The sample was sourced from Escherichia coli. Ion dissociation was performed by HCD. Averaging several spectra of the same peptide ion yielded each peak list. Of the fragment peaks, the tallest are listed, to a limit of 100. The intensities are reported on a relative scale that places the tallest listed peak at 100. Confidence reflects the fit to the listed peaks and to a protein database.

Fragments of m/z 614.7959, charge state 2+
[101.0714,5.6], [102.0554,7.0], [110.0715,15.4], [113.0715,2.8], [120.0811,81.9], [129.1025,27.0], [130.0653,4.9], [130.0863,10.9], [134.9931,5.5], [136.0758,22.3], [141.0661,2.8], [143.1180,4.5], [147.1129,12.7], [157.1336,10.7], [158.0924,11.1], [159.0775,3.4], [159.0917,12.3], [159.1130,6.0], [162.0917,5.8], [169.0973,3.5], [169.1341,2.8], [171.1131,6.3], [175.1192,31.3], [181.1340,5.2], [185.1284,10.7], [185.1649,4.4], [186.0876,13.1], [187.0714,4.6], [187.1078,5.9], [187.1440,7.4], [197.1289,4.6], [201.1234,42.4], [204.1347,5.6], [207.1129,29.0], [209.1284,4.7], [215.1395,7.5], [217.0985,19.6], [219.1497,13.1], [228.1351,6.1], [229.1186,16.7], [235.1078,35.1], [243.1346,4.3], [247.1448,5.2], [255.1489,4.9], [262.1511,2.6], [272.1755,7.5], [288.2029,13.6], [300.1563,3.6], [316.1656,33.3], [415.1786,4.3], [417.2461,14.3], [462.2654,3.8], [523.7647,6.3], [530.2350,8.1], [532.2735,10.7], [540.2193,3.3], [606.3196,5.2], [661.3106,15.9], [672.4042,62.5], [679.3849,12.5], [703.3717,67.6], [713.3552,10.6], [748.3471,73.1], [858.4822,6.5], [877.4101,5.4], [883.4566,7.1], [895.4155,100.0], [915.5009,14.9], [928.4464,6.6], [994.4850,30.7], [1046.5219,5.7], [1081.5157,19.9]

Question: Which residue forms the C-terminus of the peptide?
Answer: Arginine (R)

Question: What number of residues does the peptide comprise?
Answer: 10 residues in total.

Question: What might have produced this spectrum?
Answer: FSVFSEDELR - 0.99

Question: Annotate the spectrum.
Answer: 175.1192 = y_1, 288.2029 = y_2, 417.2461 = y_3, 532.2735 = y_4, 661.3106 = y_5, 748.3471 = y_6, 895.4155 = y_7, 994.4850 = y_8, 1081.5157 = y_9, 235.1078 = b_2, 158.0924 = y_1-NH3, 877.4101 = y_7-H2O, 217.0985 = b_2-H2O, 316.1656 = b_3-H2O, 207.1129 = a_2, 159.1130 = internal-SV-CO, 169.0973 = internal-SV-H2O, 187.1078 = internal-SV, 215.1395 = internal-EL-CO, 219.1497 = internal-VF-CO, 243.1346 = internal-EL, 247.1448 = internal-VF, 102.0554 = imm. E, 120.0811 = imm. F

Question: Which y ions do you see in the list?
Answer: y1, y2, y3, y4, y5, y6, y7, y8 and y9.

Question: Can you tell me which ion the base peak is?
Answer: The ion observed at m/z 895.4155 is y_7. It represents the last 7 residues (FSEDELR), charge 1+.

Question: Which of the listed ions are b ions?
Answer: b2.